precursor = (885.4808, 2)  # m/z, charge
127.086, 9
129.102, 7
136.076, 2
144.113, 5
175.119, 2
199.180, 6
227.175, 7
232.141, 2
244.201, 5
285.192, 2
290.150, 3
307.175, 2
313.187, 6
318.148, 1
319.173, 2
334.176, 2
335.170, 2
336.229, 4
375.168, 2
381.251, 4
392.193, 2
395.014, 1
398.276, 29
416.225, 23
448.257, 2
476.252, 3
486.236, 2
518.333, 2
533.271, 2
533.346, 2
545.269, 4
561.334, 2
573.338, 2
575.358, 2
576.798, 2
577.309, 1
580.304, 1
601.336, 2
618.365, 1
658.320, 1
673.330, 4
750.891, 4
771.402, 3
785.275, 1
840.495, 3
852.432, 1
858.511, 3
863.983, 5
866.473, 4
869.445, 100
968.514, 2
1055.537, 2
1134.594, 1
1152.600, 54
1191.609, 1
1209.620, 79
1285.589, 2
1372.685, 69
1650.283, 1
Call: LLK[Carbamyl]YGPSVPVQEPSGR 90%
Molecular formula: C79H128N22O24
Calculated monoisotopic mass: 1768.9472 Da
Precursor mass error: -0.1 ppm
Cleavages seen: 13 of 15
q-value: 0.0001
Taxon: Pseudomonas aeruginosa
Neutral mass: 1768.947 Da
Residues the ladder does not order: P9-V10
Fragment matches:
136.076 imm Y
175.119 y1
199.180 a2
227.175 b2
232.141 y2
285.192 internal-LK[Carbamyl]
307.175 internal-K[Carbamyl]Y-28
319.173 y3
335.170 internal-K[Carbamyl]Y
381.251 b3-17
392.193 internal-K[Carbamyl]YG
398.276 b3
416.225 y4
448.257 internal-LK[Carbamyl]Y
476.252 y9-17(2+)
533.346 a4
545.269 y5
561.334 b4
576.798 y11(2+)
601.336 b5-17
618.365 b5
673.330 y6
852.432 y8-17
869.445 y8
968.514 y9
1055.537 y10
1134.594 y11-18
1152.600 y11
1191.609 y12-18
1209.620 y12
1372.685 y13

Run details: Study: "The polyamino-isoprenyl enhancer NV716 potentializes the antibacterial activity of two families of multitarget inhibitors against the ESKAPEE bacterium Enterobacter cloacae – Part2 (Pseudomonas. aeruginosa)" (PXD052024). Species of origin: Pseudomonas aeruginosa BWHPSA046. Proteins were proteolysed with trypsin. The instrument used was Q Exactive Plus. Where isotope peaks gave a fragment's charge, it was converted to its singly charged m/z.